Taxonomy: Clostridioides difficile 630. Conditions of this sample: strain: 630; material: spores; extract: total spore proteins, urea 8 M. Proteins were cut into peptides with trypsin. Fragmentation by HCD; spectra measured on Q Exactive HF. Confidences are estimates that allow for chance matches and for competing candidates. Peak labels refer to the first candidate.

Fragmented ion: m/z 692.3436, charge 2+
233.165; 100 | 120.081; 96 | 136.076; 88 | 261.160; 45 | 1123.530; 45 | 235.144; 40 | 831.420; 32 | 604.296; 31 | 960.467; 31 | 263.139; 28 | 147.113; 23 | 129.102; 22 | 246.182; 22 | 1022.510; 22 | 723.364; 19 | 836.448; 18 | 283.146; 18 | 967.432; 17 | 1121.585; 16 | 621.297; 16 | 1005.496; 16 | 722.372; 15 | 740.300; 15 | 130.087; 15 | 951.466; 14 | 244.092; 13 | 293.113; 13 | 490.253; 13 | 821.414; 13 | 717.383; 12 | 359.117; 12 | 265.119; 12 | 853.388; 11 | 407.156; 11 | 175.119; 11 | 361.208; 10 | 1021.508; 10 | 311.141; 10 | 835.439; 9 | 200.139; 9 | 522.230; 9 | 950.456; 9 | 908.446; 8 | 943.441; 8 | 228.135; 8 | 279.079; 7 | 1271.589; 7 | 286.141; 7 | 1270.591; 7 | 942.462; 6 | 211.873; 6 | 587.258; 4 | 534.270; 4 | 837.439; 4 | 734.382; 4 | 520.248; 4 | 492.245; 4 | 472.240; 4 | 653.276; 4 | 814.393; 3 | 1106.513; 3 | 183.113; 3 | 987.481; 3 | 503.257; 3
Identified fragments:
* 147.11 = y1
* 246.18 = y2
* 361.21 = y3
* 490.25 = y4
* 604.30 = y5
* 717.38 = y6
* 831.42 = y7
* 960.47 = y8
* 1123.53 = y9
* 1270.59 = y10
* 261.16 = b2
* 129.10 = y1-H2O
* 130.09 = y1-NH3
* 472.24 = y4-H2O
* 814.39 = y7-NH3
* 942.46 = y8-H2O
* 943.44 = y8-NH3
* 1106.51 = y9-NH3
* 233.17 = a2
* 200.14 = int(NI-CO)
* 228.14 = int(NI)
* 244.09 = int(EN)
* 265.12 = int(YE-CO)
* 283.15 = int(FY-CO)
* 293.11 = int(YE)
* 311.14 = int(FY)
* 407.16 = int(YEN)
* 120.08 = imm(F)
* 136.08 = imm(Y)
* 1271.59 = y10+i
Candidate: IFYENINEDVK, 99%
Mods: none | Calculated mass: 1382.6718 Da | Mass error: +0.6 ppm | Backbone bonds with an ion: 10 of 10 | Observed mass: 1382.673 Da | Order not fixed by the main ion series: none